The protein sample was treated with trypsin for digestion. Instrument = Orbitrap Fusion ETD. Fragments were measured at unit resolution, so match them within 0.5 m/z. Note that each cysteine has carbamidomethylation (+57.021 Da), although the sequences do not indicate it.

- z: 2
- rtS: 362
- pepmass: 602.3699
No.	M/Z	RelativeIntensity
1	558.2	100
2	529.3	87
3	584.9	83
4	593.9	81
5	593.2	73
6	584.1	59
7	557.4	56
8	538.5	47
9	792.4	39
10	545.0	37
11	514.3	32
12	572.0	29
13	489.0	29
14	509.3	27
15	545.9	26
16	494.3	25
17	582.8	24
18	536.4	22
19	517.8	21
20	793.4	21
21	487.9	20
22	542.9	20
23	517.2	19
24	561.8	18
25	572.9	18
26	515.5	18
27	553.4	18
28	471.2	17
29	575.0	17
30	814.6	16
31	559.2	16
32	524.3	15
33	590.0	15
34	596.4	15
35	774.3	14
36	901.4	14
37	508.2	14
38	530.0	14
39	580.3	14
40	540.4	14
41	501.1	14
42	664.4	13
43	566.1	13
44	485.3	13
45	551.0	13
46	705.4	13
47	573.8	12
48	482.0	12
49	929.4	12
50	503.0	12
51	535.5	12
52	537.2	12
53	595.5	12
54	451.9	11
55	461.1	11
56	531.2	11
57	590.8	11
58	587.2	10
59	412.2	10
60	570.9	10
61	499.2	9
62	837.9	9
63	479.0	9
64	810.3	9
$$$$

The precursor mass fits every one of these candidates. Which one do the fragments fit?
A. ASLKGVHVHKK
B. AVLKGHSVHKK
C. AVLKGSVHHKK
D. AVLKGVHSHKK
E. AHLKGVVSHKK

The peptide is AVLKGVHSHKK (D). b and y ions with a match: 4 for A, 6 for B, 6 for C, 8 for D and 6 for E.

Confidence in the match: strong
Competing matches: KAVLKGVHSHK (very weak)
Fragment matches under the best match: [(412.2, "y3 or b4"), (499.2, "y4"), (529.3, "b10++"), (593.2, "prec-H2O++"), (705.4, "b7"), (792.4, "y7"), (793.4, "y7 isotope"), (929.4, "b9")]